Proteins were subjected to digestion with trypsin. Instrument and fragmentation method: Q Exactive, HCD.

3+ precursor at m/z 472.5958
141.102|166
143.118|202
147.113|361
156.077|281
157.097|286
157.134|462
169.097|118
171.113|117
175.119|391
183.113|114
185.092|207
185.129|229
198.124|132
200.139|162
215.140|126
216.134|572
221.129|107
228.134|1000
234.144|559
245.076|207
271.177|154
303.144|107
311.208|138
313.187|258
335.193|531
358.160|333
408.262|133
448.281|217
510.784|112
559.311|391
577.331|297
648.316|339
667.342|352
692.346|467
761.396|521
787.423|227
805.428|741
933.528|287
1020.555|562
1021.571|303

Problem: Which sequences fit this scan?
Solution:
1. GGLAPSKLDELTSK 99%

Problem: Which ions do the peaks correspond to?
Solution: internal AP-CO (141.102), internal GL-CO (143.118), y1 (147.113), internal PS-CO (157.097), internal LA-CO (157.134), internal AP (169.097), internal GL (171.113), internal PS (185.092), internal LA (185.129), a3 (200.139), internal LT (215.140), y2-H2O (216.134), b3 (228.134), y2 (234.144), internal DE (245.076), internal PSK (313.187), y3 (335.193), internal LDE (358.160), y4 (448.281), y9 2+ (510.784), y10 2+ (559.311), y6 (692.346), y7-H2O (787.423), y7 (805.428), y8 (933.528), y9 (1020.555)

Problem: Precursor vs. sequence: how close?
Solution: The calculated m/z comes out at 472.5962, for an error of -0.8 ppm.

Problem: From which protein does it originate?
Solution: protein disulfide-isomerase (MMYC01_203543, A0A175WBI8), residues 337 to 350.

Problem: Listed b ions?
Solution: b3.